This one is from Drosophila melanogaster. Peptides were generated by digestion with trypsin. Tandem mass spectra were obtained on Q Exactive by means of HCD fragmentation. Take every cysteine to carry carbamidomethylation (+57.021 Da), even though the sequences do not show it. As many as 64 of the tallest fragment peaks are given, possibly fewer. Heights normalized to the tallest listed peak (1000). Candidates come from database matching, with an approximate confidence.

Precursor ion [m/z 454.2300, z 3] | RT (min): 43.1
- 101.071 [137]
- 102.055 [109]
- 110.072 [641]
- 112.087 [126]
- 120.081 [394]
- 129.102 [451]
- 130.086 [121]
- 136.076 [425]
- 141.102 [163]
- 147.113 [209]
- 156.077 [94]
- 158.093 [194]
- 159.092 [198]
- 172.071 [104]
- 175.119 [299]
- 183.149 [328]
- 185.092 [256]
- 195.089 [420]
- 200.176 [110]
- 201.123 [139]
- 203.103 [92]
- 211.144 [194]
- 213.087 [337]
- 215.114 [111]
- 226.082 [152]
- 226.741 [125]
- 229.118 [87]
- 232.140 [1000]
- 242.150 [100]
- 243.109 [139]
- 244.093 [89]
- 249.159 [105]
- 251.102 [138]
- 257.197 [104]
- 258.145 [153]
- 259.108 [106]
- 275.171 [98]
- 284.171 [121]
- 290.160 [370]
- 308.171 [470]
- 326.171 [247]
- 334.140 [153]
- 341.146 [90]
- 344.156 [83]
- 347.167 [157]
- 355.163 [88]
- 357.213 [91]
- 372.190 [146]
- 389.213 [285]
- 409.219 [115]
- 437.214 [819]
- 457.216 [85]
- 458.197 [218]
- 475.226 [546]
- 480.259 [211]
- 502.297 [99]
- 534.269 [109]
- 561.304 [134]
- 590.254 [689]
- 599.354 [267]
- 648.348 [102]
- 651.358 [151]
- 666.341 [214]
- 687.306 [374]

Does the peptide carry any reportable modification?
None to report.

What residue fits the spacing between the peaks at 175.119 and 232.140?
The gap comes to 57.021. The residue that fits is glycine (G), residue mass 57.021.

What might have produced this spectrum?
KVEFGLPDQDGR
Est. probability: 90%
Other contenders: none in contention

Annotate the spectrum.
m/z 175.119: y1 +R
m/z 232.140: y2 +G
m/z 347.167: y3 +D
m/z 475.226: y4 +Q
m/z 590.254: y5 +D
m/z 687.306: y6 +P
m/z 344.156: y6++
m/z 357.213: b3 +KVE
m/z 561.304: b5 +FG
m/z 158.093: y1-NH3
m/z 215.114: y2-NH3
m/z 457.216: y4-H2O
m/z 458.197: y4-NH3
m/z 211.144: b2-NH3
m/z 200.176: a2
m/z 326.171: int. LPD
m/z 334.140: int. EFG
m/z 341.146: int. PDQ
m/z 101.071: immonium Q
m/z 102.055: immonium E
m/z 112.087: immonium R-NH3
m/z 120.081: immonium F

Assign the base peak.
The signal at m/z 232.140 corresponds to y2, namely the last 2 residues (GR), charge 1+.

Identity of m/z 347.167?
The ion y3 accounts for m/z 347.167: the last 3 residues (DGR), charge 1+.

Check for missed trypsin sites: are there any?
1, after K1.